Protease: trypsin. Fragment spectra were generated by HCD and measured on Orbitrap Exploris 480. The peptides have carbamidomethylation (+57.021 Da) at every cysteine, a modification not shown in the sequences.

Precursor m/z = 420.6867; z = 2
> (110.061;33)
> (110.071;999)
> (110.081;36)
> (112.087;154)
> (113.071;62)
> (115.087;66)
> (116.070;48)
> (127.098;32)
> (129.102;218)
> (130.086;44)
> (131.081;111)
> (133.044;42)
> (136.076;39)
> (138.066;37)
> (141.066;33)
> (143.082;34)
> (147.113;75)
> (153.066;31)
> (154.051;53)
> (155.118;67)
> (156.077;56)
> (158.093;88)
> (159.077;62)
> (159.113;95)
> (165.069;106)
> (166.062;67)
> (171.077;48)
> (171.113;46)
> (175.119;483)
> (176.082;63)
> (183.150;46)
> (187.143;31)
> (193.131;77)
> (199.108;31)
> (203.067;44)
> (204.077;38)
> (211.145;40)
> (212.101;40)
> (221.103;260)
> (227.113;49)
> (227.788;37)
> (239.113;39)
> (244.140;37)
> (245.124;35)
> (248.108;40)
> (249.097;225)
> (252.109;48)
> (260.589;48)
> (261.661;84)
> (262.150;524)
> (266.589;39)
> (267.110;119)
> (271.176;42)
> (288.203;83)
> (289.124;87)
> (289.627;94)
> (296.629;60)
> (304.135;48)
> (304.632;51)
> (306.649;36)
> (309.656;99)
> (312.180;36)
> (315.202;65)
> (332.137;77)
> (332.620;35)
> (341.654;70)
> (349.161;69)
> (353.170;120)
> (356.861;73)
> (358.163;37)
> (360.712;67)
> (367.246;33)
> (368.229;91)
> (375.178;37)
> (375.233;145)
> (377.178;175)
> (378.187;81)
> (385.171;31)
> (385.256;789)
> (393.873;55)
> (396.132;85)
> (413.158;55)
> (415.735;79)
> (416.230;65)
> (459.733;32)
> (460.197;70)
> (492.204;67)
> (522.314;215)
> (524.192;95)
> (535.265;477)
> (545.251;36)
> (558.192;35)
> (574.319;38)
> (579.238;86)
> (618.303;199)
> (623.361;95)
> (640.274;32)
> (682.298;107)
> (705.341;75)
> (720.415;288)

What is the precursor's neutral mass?
It comes to 839.359 Da, via (m/z − 1.00728) × 2.

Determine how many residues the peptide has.
The peptide is 7 residues long.

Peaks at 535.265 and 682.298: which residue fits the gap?
The peaks are 147.033 apart, matching methionine (M) with oxidation with residue mass 147.035.

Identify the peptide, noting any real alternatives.
ASM[+15.9949]CSIR (99%)

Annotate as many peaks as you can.
y1 175.119, y2 288.203, y3 375.233, y4 535.265, y5 682.298, y5++ 341.654, y6++ 385.171, b2 159.077, y1-NH3 158.093, y2-NH3 271.176, y5-CH4SO 618.303, y5-CH4SO++ 309.656, y6-CH4SO++ 353.170, b2-H2O 141.066, a2 131.081, imm R-NH3 112.087, imm C(cam) 133.044

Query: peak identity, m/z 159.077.
m/z 159.077 = b2; the first 2 residues (AS), charge 1+.

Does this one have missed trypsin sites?
There are none.

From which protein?
Calpastatin (Cast, P51125), residues 488 to 494.